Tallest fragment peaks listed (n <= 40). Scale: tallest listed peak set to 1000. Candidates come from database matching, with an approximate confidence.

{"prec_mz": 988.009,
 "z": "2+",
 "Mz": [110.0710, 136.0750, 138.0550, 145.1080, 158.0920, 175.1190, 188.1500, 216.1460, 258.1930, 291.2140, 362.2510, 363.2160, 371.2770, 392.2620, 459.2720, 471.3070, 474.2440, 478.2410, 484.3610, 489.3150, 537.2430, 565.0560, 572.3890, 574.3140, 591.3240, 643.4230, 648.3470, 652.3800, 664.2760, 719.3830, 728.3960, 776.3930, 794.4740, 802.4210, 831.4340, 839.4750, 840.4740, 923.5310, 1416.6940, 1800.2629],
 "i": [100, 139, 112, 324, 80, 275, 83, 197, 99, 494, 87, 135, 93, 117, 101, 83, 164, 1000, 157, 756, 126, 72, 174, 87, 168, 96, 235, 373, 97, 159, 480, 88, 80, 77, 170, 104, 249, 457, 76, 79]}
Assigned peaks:
291.21 → y1 +K[+144.1021]
392.26 → y2 +T
489.32 → y3 +P
652.38 → y4 +Y
216.15 → b1 +[+144.1021]-A
363.22 → b2 +F
478.24 → b3 +D
591.32 → b4 +L
648.35 → b5 +G
719.38 → b6 +A
471.31 → y3-H2O
802.42 → b7-H2O
188.15 → a1
136.08 → Imm-Y
145.11 → whole tag
Peptide candidates:
  [+144.1021]-AFDLGATGVMTDYPTK[+144.1021] (prob. 99%)
Modified residues: an iTRAQ 4-plex tag on the N-terminus and an iTRAQ 4-plex tag on K16
Elemental formula: C83[13C]6H139N19[15N]2O27S
Backbone bonds with an ion: 10 of 15
Source protein: Lysophospholipase D GDPD1 (Gdpd1, Q9CRY7)
Neutral mass: 1974.003 Da

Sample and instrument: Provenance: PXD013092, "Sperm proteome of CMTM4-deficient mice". Sample source (organism): Mus musculus. Enzymatic digestion was performed using trypsin. The mass spectrometer was Q Exactive.